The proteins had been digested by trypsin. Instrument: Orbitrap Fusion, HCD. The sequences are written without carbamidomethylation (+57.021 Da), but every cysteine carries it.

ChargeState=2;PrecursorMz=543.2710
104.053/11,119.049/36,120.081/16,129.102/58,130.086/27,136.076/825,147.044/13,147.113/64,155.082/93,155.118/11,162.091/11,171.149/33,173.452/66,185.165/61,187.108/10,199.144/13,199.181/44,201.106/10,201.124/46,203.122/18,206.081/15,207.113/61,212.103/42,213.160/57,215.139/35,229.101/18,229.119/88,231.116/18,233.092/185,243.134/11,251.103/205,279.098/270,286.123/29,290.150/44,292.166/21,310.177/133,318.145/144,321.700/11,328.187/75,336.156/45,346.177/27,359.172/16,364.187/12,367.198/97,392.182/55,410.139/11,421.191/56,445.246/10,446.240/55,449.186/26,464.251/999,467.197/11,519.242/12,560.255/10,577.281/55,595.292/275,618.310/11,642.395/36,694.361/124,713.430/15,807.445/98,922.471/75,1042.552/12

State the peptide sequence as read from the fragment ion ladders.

With m/z 543.2710 and charge 2+, the precursor has a neutral mass of 1084.527 Da.

y series, C-terminal end first, starting from the mass of water plus a proton (19.018):
y1 147.113: +128.095 = K
y2 310.177: +163.064 = Y
y3 367.198: +57.021 = G
y4 464.251: +97.053 = P
y5 595.292: +131.041 = M
y6 694.361: +99.069 = V
y7 807.445: +113.084 = L/I
y8 922.471: +115.026 = D
Subtract the last y ion from the whole peptide (MH+): 163.06 = Y

b ions: N-terminus first, starting mass one proton (1.007):
b2 279.098: +278.091 = tentatively D + Y, or F + M, or M + M(+15.99), order unknown
b3 392.182: +113.084 = L/I

Peptide matched to the spectrum: YDIVMPGYK, computed mass 1084.526 Da. Telling L from I takes more than these masses.

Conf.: almost certain, 99%
Interpreted peaks:
464.25  y4
136.08  Imm-Y
595.29  y5
279.10  b2
251.10  a2
318.15  PGY internal
310.18  y2
694.36  y6
807.45  y7
367.20  y3
155.08  PG internal
229.12  DI internal
922.47  y8
328.19  DIV internal
147.11  y1
185.17  IV-CO internal
129.10  y1-H2O
213.16  IV internal
392.18  b3
446.24  y4-H2O
201.12  DI-CO internal
286.12  MPG internal
130.09  y1-NH3
449.19  MPGY internal
292.17  y2-H2O
229.10  MP internal
231.12  VM internal
203.12  VM-CO internal
364.19  a3
104.05  Imm-M
201.11  MP-CO internal